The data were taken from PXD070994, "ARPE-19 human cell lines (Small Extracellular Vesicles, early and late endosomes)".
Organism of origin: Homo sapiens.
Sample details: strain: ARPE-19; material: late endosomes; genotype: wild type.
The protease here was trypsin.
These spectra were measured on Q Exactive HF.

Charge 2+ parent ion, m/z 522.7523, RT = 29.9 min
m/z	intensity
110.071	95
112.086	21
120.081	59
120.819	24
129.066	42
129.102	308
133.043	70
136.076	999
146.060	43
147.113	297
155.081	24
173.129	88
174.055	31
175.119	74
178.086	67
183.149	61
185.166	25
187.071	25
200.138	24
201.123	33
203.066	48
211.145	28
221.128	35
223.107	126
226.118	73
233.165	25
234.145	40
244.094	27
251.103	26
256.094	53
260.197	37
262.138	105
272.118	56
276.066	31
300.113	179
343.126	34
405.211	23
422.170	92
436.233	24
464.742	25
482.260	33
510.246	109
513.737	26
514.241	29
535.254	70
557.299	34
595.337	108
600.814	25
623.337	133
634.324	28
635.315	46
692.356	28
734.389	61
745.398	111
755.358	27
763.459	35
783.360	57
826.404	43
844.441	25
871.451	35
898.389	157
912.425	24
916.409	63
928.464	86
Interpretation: C(+39.99)RPIIC(+57.02)DK
Confidence: 0.75
Precursor neutral mass: 1043.490 Da
Assigned peaks:
R-NH3 immonium 112.086
y1-H2O 129.102
C(cam) immonium 133.043
y1 147.113
y2 262.138
a2 272.118
b2 300.113
y3 422.170
b4 510.246
prec-H2O 2+ 513.737
prec-NH3 2+ 514.241
y4 535.254
a5 595.337
b5 623.337
y6 745.398
b6 783.360
b7 898.389